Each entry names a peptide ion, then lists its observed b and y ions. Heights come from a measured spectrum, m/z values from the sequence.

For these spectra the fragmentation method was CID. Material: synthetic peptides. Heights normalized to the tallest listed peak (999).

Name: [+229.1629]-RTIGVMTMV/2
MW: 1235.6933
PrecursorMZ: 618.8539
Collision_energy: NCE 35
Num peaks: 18
249.1267 70 y2
329.2159 100 b4++
350.1744 20 y3
378.7501 70 b5++
386.2713 30 b1
444.2704 340 b6++
481.2149 280 y4
487.3190 40 b2
494.7942 899 b7++
560.3145 999 b8++
580.2833 10 y5
600.4031 80 b3
657.4245 30 b4
750.3889 10 y7
756.4929 170 b5
887.5334 210 b6
988.5811 220 b7
1119.6216 40 b8

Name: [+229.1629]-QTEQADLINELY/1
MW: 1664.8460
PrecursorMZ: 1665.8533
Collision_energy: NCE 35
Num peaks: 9
588.3190 90 b3
716.3776 150 b4
787.4147 160 b5
902.4417 999 b6
1015.5258 609 b7
1128.6099 819 b8
1242.6527 300 b9
1371.6953 809 b10
1484.7794 899 b11

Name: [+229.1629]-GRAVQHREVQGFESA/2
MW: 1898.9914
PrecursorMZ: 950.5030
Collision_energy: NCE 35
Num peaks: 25
287.1917 10 b1
443.2928 70 b2
514.3299 30 b3
517.8121 70 b7++
582.3334 120 b8++
613.3983 40 b4
631.8676 20 b9++
638.2780 10 y6
693.8417 40 y12++
695.8969 80 b10++
724.4076 150 b11++
737.3464 20 y7
741.4569 60 b5
797.9418 220 b12++
807.4108 30 y14++
862.4631 999 b13++
866.3890 30 y8
878.5158 90 b6
905.9791 410 b14++
1022.4902 50 y9
1034.6169 50 b7
1159.5491 60 y10
1287.6077 60 y11
1386.6760 50 y12
1457.7131 100 y13

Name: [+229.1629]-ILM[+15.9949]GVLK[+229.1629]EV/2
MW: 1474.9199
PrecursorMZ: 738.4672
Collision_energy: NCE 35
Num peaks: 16
343.2543 370 b1
456.3383 290 b2
567.3437 40 y8++
603.3737 180 b3
604.3867 240 y3
615.4064 649 b7++
660.3952 170 b4
679.9277 999 b8++
717.4708 330 y4
759.4636 130 b5
816.5392 70 y5
872.5477 110 b6
873.5607 370 y6
1020.5961 170 y7
1133.6802 280 y8
1229.8055 20 b7

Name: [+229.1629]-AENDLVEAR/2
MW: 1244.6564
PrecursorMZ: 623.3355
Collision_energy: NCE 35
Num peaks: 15
246.1561 490 y2
301.2073 60 b1
375.1987 20 y3
430.2499 140 b2
474.2671 30 y4
544.2928 60 b3
587.3511 939 y5
659.3198 999 b4
702.3781 40 y6
772.4039 230 b5
816.4210 140 y7
871.4723 300 b6
945.4636 60 y8
1000.5148 919 b7
1071.5520 120 b8

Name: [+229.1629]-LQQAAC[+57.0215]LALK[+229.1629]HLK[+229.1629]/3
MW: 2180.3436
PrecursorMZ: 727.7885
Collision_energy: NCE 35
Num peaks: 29
343.2543 135 b1
376.2757 486 y1
471.3128 135 b2
489.3598 432 y2
492.3419 216 y4++
548.8840 270 y5++
584.4025 216 y6++
599.3714 135 b3
626.4187 648 y3
640.9446 54 y7++
670.4086 216 b4
720.9599 216 y8++
741.4457 108 b5
756.4785 108 y9++
778.4734 999 b10++
791.9970 243 y10++
847.0028 540 b11++
856.0263 216 y11++
901.4763 135 b6
903.5449 594 b12++
920.0556 540 y12++
983.6766 135 y4
1014.5604 513 b7
1085.5975 162 b8
1096.7606 81 y5
1167.7977 81 y6
1198.6815 135 b9
1280.8818 81 y7
1555.9395 54 b10

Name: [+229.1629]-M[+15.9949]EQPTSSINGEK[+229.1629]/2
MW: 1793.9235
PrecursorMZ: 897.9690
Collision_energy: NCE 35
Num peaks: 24
376.2757 924 y1
377.2056 450 b1
505.3183 150 y2
506.2482 425 b2
532.7929 50 y8++
562.3398 475 y3
634.3068 624 b3
645.3486 25 y10++
676.3827 400 y4
731.3596 25 b4
789.4668 300 y5
832.4072 250 b5
876.4988 774 y6
919.4393 25 b6
963.5308 250 y7
1006.4713 100 b7
1064.5785 75 y8
1119.5553 75 b8
1161.6312 999 y9
1233.5983 50 b9
1289.6898 200 y10
1290.6198 475 b10
1418.7324 100 y11
1419.6624 450 b11

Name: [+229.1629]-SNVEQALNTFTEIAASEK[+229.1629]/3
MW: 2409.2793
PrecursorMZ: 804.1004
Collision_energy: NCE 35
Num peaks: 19
376.2757 642 y1
505.3183 761 y2
530.3136 71 b3
592.3503 999 y3
659.3562 71 b4
663.3875 785 y4
734.4246 381 y5
776.9246 119 y12++
787.4147 143 b5
847.5087 71 y6
858.4518 95 b6
876.4725 24 y14++
971.5359 214 b7
976.5513 48 y7
1077.5989 71 y8
1085.5789 119 b8
1186.6266 95 b9
1333.6949 71 b10
1563.7853 24 b12

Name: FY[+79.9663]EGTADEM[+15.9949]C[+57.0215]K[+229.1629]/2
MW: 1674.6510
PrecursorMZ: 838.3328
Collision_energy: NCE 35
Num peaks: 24
376.2757 539 y1
391.1053 759 b2
464.2093 60 y5++
499.7278 40 y6++
520.1479 729 b3
536.3064 579 y2
550.2517 60 y7++
577.1694 200 b4
578.7625 90 y8++
643.2838 539 y9++
678.2171 120 b5
683.3418 539 y3
749.2542 430 b6
764.7985 260 y10++
812.3844 969 y4
864.2811 270 b7
927.4113 999 y5
993.3237 160 b8
998.4484 440 y6
1099.4961 170 y7
1140.3591 210 b9
1156.5176 370 y8
1285.5602 350 y9
1300.3898 20 b10

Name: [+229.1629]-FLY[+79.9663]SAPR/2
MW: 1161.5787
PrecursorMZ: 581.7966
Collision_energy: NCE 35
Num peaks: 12
175.1190 60 y1
272.1717 579 y2
343.2088 50 y3
377.2386 240 b1
430.2408 40 y4
490.3227 120 b2
673.2705 110 y5
733.3524 90 b3
786.3546 310 y6
820.3844 170 b4
891.4215 999 b5
988.4742 100 b6

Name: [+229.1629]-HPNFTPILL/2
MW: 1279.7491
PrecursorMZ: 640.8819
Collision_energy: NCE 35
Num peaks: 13
245.1860 30 y2
367.2291 40 b1
413.7241 60 b5++
455.3228 170 y4
462.2505 60 b6++
518.7925 849 b7++
556.3705 30 y5
575.3345 999 b8++
578.3248 20 b3
725.3932 60 b4
826.4409 380 b5
914.5346 30 y8
1036.5778 60 b7

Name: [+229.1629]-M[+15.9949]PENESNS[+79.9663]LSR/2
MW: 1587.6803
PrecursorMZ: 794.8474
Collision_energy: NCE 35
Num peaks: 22
262.1510 170 y2
372.1578 10 y6++
375.2350 390 y3
377.2056 829 b1
436.6791 20 y7++
474.2584 40 b2
493.7006 30 y8++
542.2334 90 y4
558.2219 110 y9++
603.3010 440 b3
656.2763 110 y5
717.3439 400 b4
743.3083 420 y6
846.3865 529 b5
872.3510 80 y7
933.4185 80 b6
986.3939 230 y8
1047.4614 140 b7
1115.4365 470 y9
1212.4893 999 y10
1214.4598 70 b8
1414.5759 40 b10